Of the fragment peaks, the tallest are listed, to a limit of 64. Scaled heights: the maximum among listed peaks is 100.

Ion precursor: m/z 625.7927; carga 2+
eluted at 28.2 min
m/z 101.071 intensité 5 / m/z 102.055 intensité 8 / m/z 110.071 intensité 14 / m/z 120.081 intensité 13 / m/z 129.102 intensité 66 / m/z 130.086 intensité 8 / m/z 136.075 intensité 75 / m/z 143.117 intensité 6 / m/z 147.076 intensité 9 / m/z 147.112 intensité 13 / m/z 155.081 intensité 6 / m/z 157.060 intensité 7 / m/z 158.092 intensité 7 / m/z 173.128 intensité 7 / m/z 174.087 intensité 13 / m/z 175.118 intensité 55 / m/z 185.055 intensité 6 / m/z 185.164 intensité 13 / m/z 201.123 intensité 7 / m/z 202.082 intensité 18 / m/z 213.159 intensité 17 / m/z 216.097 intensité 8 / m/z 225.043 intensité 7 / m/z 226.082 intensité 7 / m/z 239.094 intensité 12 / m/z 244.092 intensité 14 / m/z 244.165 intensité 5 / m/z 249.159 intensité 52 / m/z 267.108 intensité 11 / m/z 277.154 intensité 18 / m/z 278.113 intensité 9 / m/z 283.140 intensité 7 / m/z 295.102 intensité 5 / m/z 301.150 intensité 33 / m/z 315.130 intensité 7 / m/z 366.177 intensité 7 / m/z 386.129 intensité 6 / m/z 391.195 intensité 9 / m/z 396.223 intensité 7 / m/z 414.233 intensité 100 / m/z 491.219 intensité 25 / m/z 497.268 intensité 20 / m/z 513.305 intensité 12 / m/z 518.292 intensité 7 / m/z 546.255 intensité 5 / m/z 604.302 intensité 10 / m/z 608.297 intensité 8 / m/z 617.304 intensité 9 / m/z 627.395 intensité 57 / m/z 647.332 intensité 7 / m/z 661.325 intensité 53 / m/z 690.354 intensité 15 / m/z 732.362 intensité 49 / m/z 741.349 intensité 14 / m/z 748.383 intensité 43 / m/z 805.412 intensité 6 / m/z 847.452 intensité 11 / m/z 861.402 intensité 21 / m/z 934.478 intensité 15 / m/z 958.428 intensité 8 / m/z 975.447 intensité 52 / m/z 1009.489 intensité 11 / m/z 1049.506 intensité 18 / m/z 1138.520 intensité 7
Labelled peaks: 175.118 (y1), 518.292 (y4), 647.332 (y5), 748.383 (y6), 847.452 (y7), 934.478 (y8), 1049.506 (y9), 202.082 (b2), 158.092 (y1-17), 366.177 (y6-17^2), 185.055 (b2-17), 386.129 (b4-18), 174.087 (a2), 102.055 (immonium E)
Likeliest peptide: NSDSVTEETLR - 0.90
Elemental formula: C49H83N15O23 | Calculated mass: 1249.5786 Da | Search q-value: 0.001 | From protein: Carbamoyl-phosphate synthase [ammonia], mitochondrial (Cps1, Q8C196) | Protein positions: 895-905 | Cleavage: one end was not made by the enzyme

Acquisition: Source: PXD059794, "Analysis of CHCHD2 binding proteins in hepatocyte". Biological source: Mus musculus. Sample details: material: primary hepatocytes; genotype: overexpression of human CHCHD2 (adenovirus); extract: co-immunoprecipitation eluate. Digested with trypsin. Measurements were performed with Q Exactive HF as the instrument.